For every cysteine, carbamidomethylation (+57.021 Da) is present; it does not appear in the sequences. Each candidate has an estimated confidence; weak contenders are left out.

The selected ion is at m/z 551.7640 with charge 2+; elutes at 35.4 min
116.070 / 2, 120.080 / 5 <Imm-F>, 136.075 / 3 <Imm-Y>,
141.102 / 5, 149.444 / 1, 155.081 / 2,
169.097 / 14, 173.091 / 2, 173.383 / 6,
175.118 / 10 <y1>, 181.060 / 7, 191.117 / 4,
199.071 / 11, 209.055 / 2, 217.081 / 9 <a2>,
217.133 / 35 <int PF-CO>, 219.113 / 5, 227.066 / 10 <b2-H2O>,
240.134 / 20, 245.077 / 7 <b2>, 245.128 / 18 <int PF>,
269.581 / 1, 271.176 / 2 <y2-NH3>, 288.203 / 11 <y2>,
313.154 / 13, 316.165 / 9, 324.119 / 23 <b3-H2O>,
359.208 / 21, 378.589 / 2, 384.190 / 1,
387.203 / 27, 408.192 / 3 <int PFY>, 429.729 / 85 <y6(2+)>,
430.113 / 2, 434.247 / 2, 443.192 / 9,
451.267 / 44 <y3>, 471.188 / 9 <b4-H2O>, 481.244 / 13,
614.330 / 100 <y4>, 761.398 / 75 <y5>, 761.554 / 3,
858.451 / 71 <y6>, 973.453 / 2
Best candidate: EDPFYYLR (confident)
PTMs: none
Formula: C53H71N11O15
Calculated monoisotopic mass: 1101.5131 Da
Residues the ladder does not order: E1-D2

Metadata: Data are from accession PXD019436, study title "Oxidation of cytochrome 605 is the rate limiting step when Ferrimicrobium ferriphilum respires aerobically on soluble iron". Sampled organism(s): Ferrimicrobium acidiphilum DSM 19497. Conditions of this sample: strain: DSM 19497; material: cells. Proteolytic enzyme: trypsin. Mass spectrometer: Orbitrap Fusion. Fragmentation method: HCD.